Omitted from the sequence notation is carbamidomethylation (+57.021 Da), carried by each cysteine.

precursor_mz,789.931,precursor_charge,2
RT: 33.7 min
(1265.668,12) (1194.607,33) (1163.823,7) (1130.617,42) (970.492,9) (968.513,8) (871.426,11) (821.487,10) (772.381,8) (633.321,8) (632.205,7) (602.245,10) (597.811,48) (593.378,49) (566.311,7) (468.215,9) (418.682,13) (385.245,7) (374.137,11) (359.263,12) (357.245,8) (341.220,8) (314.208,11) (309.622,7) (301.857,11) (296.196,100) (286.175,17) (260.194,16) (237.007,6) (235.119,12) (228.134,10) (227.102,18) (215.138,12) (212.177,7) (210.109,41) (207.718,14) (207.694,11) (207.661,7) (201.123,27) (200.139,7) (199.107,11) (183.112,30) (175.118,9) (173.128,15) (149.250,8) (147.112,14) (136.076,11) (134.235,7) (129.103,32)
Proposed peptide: VTLAPEM[Oxidation]VEPHVIK
Posterior probability: 0.99
Intensity explained: 70%; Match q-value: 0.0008; Neutral mass: 1577.847 Da
Assigned peaks:
(1265.668,12)[y(11)+] (1194.607,33)[y(10)+] (1163.823,7)[n/a] (1130.617,42)[y(10)-CH4SO+] (970.492,9)[n/a] (968.513,8)[y(8)+] (871.426,11)[n/a] (821.487,10)[y(7)+] (772.381,8)[n/a] (633.321,8)[y(11)++] (632.205,7)[n/a] (602.245,10)[int(PEM[Oxidation]VE)] (597.811,48)[y(10)++] (593.378,49)[y(5)+] (566.311,7)[n/a] (468.215,9)[n/a] (418.682,13)[n/a] (385.245,7)[b(4)+] (374.137,11)[int(PEM[Oxidation])] (359.263,12)[y(3)+] (357.245,8)[n/a] (341.220,8)[n/a] (314.208,11)[b(3)+] (309.622,7)[n/a] (301.857,11)[n/a] (296.196,100)[b(3)-H2O+] (286.175,17)[int(TLA)] (260.194,16)[y(2)+] (237.007,6)[n/a] (235.119,12)[int(PH)] (228.134,10)[n/a] (227.102,18)[int(PE)] (215.138,12)[int(TL)] (212.177,7)[n/a] (210.109,41)[n/a] (207.718,14)[n/a] (207.694,11)[n/a] (207.661,7)[n/a] (201.123,27)[b(2)+] (200.139,7)[n/a] (199.107,11)[int(PE-CO)] (183.112,30)[b(2)-H2O+] (175.118,9)[n/a] (173.128,15)[a(2)+] (149.250,8)[n/a] (147.112,14)[y(1)+] (136.076,11)[n/a] (134.235,7)[n/a] (129.103,32)[y(1)-H2O+]

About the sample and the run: Digestion enzyme: trypsin. Fragmentation was carried out by HCD, with Q Exactive as the instrument.